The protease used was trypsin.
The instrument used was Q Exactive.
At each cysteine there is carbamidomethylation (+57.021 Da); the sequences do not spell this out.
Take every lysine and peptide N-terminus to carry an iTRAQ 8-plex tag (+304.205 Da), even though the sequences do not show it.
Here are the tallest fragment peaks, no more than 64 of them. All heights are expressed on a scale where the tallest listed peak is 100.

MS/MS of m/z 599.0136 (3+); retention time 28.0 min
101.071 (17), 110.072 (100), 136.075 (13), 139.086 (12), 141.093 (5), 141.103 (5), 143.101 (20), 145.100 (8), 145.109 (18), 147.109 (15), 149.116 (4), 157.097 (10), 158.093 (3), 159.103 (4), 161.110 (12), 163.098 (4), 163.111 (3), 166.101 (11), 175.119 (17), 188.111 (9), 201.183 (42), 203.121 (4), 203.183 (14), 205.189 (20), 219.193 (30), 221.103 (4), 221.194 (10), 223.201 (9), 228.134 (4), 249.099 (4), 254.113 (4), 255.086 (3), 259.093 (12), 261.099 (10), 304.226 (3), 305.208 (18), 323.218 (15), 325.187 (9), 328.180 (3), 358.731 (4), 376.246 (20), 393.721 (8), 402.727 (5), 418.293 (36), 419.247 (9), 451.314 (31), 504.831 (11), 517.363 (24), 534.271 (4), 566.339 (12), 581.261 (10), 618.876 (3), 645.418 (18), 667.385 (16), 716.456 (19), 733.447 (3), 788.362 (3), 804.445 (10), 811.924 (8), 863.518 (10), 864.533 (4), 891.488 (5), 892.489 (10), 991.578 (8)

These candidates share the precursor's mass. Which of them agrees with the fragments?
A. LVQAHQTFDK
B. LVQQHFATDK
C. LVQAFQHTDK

C fits best.

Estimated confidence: 0.99
Fragment assignments:
  110.072 immonium H
  418.293 b1
  451.314 y1
  517.363 b2
  716.456 b4
  305.208 tag ion
  645.418 b3
  101.071 immonium Q
  667.385 y3
  566.339 y2
  804.445 y4
  863.518 b5
  393.721 y4-H2O++
  991.578 b6
  402.727 y4++